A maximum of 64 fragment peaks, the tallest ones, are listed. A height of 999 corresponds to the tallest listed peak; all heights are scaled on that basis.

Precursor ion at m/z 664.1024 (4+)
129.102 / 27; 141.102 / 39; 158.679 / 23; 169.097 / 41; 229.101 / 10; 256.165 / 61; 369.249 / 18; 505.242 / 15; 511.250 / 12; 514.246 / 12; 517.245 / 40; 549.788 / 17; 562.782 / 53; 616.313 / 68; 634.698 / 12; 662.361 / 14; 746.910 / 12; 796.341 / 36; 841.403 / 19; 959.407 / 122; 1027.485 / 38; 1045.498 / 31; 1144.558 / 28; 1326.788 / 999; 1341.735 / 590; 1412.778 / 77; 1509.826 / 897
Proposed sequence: VKDMAAPGTSSVPAPTAGNAEKLEIAK - 0.60
Labelled peaks: 1341.735: y13 | 1412.778: y14 +A | 1509.826: y15 +P | 616.313: b6 | 1045.498: b11 | 1144.558: b12 +V | 129.102: y1-H2O | 662.361: y13-H2O++ | 746.910: y15-NH3++ | 1027.485: b11-H2O | 514.246: b11-H2O++ | 141.102: internal AP-CO | 169.097: internal AP

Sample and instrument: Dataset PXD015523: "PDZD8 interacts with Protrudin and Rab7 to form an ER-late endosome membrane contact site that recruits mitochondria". Sampled organism(s): Homo sapiens. Conditions of this sample: strain: HCT116; material: cells; treatment: DSP crosslinking; extract: immunoprecipitation, on-bead tryptic digest. Digested with trypsin. Acquisition instrument: Q Exactive Plus. Note that fragments of known charge are reported as if singly charged.